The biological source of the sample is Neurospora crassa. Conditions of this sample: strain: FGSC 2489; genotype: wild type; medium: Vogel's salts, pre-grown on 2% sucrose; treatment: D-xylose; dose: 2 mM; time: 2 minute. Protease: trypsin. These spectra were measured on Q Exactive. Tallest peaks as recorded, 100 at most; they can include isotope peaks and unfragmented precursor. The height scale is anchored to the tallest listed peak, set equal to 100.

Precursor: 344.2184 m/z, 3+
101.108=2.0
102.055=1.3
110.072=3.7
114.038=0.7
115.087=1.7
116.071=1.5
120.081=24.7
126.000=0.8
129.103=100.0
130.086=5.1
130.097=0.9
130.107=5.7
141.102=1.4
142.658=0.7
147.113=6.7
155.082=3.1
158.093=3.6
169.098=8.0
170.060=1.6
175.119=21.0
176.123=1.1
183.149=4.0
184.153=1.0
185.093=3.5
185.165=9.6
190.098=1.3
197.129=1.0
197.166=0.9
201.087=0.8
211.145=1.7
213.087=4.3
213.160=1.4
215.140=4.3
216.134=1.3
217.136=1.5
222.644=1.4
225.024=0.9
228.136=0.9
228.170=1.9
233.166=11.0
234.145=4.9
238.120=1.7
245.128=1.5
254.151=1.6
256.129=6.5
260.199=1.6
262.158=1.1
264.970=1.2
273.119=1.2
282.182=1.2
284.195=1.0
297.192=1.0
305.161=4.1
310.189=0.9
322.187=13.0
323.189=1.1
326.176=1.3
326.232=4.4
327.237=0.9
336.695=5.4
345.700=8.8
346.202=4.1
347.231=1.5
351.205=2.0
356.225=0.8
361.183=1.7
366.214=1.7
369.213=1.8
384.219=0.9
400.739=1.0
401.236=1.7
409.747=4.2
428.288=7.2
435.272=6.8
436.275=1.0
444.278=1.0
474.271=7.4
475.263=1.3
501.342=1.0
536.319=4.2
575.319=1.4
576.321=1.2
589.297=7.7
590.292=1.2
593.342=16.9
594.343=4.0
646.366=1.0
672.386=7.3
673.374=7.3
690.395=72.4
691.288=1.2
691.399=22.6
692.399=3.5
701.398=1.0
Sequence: LVKPGTLFR, 99%
Mods: none
Formula: C49H83N13O11
Monoisotopic mass: 1029.6335 Da
Bond coverage: 7 of 8
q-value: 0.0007
Organism: Neurospora crassa
Precursor neutral mass: 1029.633 Da
Annotation: y1 175.119, y2 322.187, y3 435.272, y4 536.319, y5 593.342, y6 690.395, y7^2 409.747, b2 213.160, y1-NH3 158.093, y2-NH3 305.161, y6-H2O 672.386, y6-NH3 673.374, y6-H2O^2 336.695, y7-H2O^2 400.739, y7-NH3^2 401.236, b4-NH3^2 211.145, a2 185.165, int. PG 155.082, int. TL-H2O 197.129, int. TL 215.140, int. VK 228.170, int. PGT-H2O 238.120, int. PGT 256.129, int. PGTL 369.213, imm K 101.108, imm F 120.081, y1 13C 176.123, y2 13C 323.189, y3 13C 436.275, y5 13C 594.343, y6 13C 691.399, y6 13C2 692.399